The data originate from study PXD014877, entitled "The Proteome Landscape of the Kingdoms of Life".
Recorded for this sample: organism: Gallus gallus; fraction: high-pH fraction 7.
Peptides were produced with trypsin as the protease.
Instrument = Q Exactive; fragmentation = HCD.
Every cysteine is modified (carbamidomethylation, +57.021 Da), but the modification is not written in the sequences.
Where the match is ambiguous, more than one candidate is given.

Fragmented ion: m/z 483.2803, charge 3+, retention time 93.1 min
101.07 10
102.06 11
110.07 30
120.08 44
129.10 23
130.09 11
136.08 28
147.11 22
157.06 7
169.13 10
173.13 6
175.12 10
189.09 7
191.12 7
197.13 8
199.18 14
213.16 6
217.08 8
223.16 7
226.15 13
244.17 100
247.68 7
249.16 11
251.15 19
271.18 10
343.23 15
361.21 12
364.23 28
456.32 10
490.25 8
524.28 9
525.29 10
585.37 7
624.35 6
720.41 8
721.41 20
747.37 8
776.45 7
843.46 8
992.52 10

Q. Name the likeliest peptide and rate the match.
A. ILHLQGGGSEIVPK
ID confidence: 99%

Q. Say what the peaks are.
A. Imm-Q (101.07); Imm-E (102.06); Imm-H (110.07); y1-H2O (129.10); y1-NH3 (130.09); y1 (147.11); int(VP-CO) (169.13); int(SE-CO) (189.09); int(VP) (197.13); a2 (199.18); int(IV) (213.16); int(SE) (217.08); int(LH-CO) (223.16); y2-H2O (226.15); y2 (244.17); int(LH) (251.15); y3 (343.23); b3 (364.23); y4 (456.32); y5 (585.37); b8 (776.45); y9 (843.46); b10 (992.52)

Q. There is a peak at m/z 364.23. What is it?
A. That's b3 at m/z 364.23, in other words the first 3 residues (ILH), charge 1+.

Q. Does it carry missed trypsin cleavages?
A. There are none.

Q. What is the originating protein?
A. Kinesin-like protein (KIF20A, A0A8V0Y8C8, Gallus gallus), residues 423 to 436; number of other genes with the same peptide: 1.

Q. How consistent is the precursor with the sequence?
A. The mass error is -0.3 ppm, as the calculated m/z is 483.2804.